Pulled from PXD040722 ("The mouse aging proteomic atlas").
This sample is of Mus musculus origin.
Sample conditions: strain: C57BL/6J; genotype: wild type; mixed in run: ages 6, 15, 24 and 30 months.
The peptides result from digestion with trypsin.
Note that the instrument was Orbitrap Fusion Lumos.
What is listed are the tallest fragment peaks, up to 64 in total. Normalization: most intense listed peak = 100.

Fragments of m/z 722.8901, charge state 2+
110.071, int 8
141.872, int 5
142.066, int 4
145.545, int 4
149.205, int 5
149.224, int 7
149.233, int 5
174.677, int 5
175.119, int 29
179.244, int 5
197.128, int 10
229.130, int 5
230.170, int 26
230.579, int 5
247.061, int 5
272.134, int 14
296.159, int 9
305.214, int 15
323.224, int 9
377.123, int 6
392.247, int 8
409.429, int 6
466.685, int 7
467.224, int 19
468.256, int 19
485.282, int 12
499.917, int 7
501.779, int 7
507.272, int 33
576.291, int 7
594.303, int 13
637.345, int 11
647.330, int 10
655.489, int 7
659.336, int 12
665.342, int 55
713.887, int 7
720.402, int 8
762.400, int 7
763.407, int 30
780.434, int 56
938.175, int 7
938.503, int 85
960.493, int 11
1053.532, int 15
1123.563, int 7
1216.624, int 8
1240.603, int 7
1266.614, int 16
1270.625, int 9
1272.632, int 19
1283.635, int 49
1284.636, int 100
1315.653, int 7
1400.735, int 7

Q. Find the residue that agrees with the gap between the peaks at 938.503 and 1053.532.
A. With a residue mass of 115.027, aspartate (D) matches the gap of 115.029.

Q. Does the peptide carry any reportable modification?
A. Yes, as follows: a TMTpro tag on the N-terminus.

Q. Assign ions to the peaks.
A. 175.12 [y1]; 197.13 [int. PV]; 272.13 [y2-NH3]; 296.16 [int. PPT]; 305.21 [tag ion]; 392.25 [b1]; 468.26 [y4-NH3]; 485.28 [y4]; 507.27 [b2]; 576.29 [b3-H2O]; 594.30 [b3]; 637.35 [a4]; 647.33 [b4-H2O]; 665.34 [b4]; 713.89 [precursor-H2O++]; 762.40 [b5]; 763.41 [y7-NH3]; 780.43 [y7]; 938.50 [y9]; 960.49 [b7]; 1053.53 [y10]

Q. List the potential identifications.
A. (tmtpro)-SDSAPPTPVNR (prob. 99%)

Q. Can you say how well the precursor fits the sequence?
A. Theoretical m/z 722.8894; mass error +1.0 ppm.

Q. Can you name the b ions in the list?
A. b1, b2, b3, b4, b5 and b7.